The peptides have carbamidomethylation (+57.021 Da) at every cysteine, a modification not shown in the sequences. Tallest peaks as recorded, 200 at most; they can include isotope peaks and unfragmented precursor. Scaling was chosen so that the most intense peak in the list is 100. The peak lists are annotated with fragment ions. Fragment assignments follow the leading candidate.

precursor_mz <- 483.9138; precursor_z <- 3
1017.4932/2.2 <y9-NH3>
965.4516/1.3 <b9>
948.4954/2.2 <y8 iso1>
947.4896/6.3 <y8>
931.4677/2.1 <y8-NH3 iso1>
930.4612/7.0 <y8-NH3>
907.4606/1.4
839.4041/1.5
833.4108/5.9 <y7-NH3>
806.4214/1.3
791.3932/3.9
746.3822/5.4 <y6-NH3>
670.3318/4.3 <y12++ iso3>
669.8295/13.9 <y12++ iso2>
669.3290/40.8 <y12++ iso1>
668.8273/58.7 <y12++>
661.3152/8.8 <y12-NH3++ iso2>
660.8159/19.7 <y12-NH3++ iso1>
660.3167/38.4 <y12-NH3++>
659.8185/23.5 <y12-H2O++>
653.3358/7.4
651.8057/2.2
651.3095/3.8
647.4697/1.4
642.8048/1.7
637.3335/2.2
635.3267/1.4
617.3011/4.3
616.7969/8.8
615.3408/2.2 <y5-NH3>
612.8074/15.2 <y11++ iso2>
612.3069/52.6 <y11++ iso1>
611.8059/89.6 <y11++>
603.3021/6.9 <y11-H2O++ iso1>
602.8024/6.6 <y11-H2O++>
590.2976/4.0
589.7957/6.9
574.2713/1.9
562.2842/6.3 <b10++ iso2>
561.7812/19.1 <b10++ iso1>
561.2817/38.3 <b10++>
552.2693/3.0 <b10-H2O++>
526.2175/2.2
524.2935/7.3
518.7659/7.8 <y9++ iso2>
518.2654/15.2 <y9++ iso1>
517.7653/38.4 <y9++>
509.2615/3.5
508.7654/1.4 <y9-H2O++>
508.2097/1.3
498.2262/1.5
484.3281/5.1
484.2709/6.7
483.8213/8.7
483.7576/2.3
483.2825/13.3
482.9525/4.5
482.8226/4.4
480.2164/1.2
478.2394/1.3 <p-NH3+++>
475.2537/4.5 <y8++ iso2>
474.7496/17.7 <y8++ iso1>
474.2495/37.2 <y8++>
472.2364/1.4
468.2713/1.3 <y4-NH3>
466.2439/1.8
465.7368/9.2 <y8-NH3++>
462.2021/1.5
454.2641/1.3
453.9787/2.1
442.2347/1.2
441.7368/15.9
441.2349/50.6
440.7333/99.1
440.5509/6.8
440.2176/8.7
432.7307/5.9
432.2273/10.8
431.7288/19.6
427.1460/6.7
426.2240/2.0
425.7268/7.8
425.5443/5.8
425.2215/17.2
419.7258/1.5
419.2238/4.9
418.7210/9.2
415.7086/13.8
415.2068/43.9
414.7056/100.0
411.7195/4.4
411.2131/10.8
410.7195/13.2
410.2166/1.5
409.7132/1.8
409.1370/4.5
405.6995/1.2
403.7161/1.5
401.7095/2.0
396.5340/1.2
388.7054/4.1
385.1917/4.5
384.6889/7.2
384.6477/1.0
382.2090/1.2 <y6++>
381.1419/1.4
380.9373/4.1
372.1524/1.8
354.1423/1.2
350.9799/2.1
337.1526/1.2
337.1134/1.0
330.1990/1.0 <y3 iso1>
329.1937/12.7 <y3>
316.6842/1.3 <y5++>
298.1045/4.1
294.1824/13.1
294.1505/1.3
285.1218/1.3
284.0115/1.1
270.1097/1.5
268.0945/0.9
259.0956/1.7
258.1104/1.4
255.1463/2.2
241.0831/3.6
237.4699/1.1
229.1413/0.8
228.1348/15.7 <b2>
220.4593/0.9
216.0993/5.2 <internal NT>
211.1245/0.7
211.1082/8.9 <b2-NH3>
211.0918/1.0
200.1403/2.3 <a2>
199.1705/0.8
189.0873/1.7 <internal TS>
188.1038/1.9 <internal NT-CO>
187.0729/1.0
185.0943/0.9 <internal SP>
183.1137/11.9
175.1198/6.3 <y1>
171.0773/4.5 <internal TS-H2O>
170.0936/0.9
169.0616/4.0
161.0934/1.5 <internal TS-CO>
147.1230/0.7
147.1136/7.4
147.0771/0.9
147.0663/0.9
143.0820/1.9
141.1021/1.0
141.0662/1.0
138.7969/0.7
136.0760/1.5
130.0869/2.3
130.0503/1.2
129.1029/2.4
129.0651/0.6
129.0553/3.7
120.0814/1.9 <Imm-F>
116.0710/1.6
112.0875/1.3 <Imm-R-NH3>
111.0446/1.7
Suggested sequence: INTSSPSMFRPGR (confidence 99%)
PTMs: none
Chemical formula: C61H100N20O19S
Precursor mass error: +0.1 ppm

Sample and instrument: organism=Homo sapiens. MS/MS fragmentation: HCD.